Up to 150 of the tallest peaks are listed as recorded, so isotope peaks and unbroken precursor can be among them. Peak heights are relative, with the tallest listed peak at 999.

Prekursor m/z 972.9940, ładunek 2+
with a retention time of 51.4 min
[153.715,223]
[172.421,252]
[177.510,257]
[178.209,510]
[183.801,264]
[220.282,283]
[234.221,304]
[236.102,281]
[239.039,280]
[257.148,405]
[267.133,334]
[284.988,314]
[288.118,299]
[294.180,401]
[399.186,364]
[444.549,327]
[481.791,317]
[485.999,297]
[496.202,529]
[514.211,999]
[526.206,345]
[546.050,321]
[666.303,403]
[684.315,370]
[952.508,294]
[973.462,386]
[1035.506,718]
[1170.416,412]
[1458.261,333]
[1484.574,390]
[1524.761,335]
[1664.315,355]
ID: [Acetyl]-LENDLGILGEEALQNFK
How sure: toss-up
Observed mass: 1943.973 Da
Fragment ions:
294.180: y2
1035.506: y9
399.186: b3
514.211: b4
684.315: b6
267.133: b2-H2O
496.202: b4-H2O
666.303: b6-H2O
257.148: a2

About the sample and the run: Derived from Flavobacterium johnsoniae UW101. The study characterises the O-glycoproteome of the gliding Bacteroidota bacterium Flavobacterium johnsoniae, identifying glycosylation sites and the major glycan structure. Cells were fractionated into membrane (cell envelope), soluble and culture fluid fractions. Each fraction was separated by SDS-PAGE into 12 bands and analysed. Sample details: strain: UW101; material: soluble fraction; extract: SDS-PAGE gel bands, trypsin digest. The proteins had been digested by trypsin. Tandem mass spectra were obtained on Orbitrap Fusion Lumos.